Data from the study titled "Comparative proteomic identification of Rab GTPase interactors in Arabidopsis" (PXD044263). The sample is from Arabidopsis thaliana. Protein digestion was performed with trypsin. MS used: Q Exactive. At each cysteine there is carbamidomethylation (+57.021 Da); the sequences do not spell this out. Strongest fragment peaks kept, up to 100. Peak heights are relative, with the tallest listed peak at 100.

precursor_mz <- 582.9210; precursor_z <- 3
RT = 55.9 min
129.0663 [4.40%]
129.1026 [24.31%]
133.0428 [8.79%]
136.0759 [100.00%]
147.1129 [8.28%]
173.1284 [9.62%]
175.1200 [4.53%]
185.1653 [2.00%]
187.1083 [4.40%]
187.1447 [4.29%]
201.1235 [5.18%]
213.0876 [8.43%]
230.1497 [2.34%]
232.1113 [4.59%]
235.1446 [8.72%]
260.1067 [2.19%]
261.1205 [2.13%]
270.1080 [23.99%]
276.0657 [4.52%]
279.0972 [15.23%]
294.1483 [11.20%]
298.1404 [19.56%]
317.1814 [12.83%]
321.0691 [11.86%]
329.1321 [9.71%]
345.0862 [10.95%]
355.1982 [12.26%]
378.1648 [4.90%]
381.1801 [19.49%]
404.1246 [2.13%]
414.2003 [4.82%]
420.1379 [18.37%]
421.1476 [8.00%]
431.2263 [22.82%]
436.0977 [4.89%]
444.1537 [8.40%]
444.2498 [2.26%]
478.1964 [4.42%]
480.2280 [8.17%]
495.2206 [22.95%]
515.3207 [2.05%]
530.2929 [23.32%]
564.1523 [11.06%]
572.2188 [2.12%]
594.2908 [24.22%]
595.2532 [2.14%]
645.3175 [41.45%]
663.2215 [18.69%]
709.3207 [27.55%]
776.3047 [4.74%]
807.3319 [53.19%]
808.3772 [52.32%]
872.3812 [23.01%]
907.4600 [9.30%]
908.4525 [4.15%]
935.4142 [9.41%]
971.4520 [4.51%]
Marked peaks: 136.0759 Imm-Y, 645.3175 y6-CH4SO, 709.3207 y6, 129.1026 y1-H2O, 594.2908 y5, 530.2929 y5-CH4SO, 872.3812 y7, 495.2206 y4, 431.2263 y4-CH4SO, 381.1801 y3, 663.2215 b6, 420.1379 internal CCV, 317.1814 y3-CH4SO, 294.1483 y2, 564.1523 b5, 133.0428 Imm-C(cam), 147.1129 y1, 378.1648 internal VYD, 436.0977 internal DCC, 776.3047 b7, 971.4520 y8, 478.1964 y4-NH3, 129.0663 b2, 230.1497 y2-CH4SO, 404.1246 b4
Peptide matches:
1) GADCCVLVYDVNSM(ox)K | 0.99
Molecular formula: C71H115N19O26S3; Calculated monoisotopic mass: 1745.7423 Da; Protein's organism: Arabidopsis thaliana; Order not shown by the fragments: G1-A2, D3-C4